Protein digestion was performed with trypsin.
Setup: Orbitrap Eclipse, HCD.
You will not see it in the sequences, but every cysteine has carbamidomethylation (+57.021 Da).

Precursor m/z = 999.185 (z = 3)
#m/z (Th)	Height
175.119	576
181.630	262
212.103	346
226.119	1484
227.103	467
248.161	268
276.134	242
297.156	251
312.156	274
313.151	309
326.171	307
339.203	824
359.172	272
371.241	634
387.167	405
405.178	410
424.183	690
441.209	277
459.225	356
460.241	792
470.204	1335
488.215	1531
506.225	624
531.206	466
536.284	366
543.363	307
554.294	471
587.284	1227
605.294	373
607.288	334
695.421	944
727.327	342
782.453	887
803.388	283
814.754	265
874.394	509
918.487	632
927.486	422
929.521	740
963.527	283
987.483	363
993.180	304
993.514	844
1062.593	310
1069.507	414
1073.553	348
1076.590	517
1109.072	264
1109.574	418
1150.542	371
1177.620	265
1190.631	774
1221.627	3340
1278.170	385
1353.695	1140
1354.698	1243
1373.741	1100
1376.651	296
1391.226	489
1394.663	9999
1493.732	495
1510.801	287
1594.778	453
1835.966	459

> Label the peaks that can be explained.
ion	m/z
y1	175.12
y5	543.36
y9	963.53
y10	1062.59
y11	1177.62
y13	1373.74
y14	1510.80
y17	1835.97
y17^2+	918.49
y19^2+	1073.55
y20^2+	1109.07
y22^2+	1221.63
y23^2+	1278.17
y25^3+	927.49
b3	313.15
b4	441.21
b5	554.29
b4-NH3	424.18
b5-H2O	536.28
b14-NH3^2+	803.39
parent-H2O^3+	993.18
parent-NH3^3+	993.51
internal PQA	297.16
internal PVD	312.16
internal PVE	326.17
internal PQL	339.20
internal PQAFY	607.29
y20^2+ M+1	1109.57

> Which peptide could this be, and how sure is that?
- QSPQLPQAFYPVEHPVDVTFGDILAAR (secure)